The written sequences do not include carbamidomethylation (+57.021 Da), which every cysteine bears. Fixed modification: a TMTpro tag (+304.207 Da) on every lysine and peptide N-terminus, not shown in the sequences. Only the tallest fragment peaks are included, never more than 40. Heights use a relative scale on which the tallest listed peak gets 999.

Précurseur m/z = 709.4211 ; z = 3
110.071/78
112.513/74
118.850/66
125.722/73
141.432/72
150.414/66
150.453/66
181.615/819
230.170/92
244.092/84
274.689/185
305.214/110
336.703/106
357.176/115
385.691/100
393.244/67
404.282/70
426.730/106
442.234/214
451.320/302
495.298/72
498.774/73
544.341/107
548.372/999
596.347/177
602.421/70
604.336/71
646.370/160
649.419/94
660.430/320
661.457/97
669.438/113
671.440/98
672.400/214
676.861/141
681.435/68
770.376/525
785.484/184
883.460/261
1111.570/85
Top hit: GS(ph)LQILDQLLLPK, probability 0.99
Modified residues: phosphorylation on S2; Molecular formula: C82[13C]14H167N18[15N]4O28P; Precursor error: +0.3 ppm; Matched intensity: 48%; Cleavages seen: 6 of 12; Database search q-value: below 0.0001; Protein: Methylthioribose-1-phosphate isomerase (MRI1, Q9BV20); Protein positions: 11-23; Protein's organism: Homo sapiens; Measured neutral mass: 2125.241 Da; Order taken from the database: G1-Q4, L6-D7, Q8-L10
Fragment ions: y1 at 451.320, y2 at 548.372, y2++ at 274.689, y3 at 661.457, b4 at 770.376, b5 at 883.460, b7 at 1111.570, b3-H3PO4 at 544.341, b4-H3PO4 at 672.400, b5-H3PO4 at 785.484, DQ internal at 244.092, LDQ internal at 357.176, intact tag at 305.214

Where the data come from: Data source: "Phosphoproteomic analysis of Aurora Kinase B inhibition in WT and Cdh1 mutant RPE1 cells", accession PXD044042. Species sampled: Homo sapiens. Digestion: trypsin. Instrument = Orbitrap Eclipse; fragmentation = HCD.